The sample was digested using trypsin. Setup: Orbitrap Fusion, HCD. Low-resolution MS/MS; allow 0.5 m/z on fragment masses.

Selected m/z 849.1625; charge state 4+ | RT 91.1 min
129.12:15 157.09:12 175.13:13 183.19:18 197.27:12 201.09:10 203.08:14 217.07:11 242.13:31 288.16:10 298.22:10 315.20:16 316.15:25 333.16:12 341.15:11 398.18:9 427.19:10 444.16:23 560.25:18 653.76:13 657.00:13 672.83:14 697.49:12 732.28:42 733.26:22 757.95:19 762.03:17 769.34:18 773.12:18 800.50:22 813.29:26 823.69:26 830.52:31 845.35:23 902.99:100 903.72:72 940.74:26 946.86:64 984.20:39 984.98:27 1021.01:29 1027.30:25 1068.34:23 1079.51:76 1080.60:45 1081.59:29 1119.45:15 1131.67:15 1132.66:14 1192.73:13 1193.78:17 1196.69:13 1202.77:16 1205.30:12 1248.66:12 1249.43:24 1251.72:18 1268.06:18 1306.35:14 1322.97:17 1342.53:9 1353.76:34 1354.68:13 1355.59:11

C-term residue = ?
Arginine (R)

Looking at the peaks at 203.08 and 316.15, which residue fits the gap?
The difference is 113.07, which corresponds to leucine or isoleucine (L/I), residue mass 113.08.

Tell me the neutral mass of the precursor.
(m/z − 1.00728) × 4 = 3392.621 Da.

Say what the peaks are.
175.13 -> y1 +R, 288.16 -> y2 +L, 560.25 -> y5 +ASN, 732.28 -> y7 +TA, 845.35 -> y8 +I, 1079.51 -> y10 +SF, 830.52 -> y15 2+, 1131.67 -> y20 2+, 1205.30 -> y21 2+ +F, 1248.66 -> y22 2+ +S, 1353.76 -> y24 2+ +PL, 946.86 -> y25 3+ +M, 984.20 -> y26 3+ +L, 203.08 -> b2 +SD, 316.15 -> b3 +L, 444.16 -> b4 +Q, 157.09 -> y1-H2O, 427.19 -> b4-NH3, 1192.73 -> y11 or b21-H2O 2+, 733.26 -> y7 isotope, 1080.60 -> y10 isotope

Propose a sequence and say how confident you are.
SDLQLMPLSFEKDDDSNEHISFITAASNLR, 99%

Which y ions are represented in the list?
y1, y2, y5, y7, y8, y10, y15, y20, y21, y22, y24, y25 and y26.

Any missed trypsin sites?
Number missed: 1, directly after K12.

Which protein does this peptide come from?
Ubiquitin-like modifier-activating enzyme 6 (uba6.L, A0A8J1MZ58), residues 817 to 846; the same sequence is also encoded elsewhere (other genes: 1).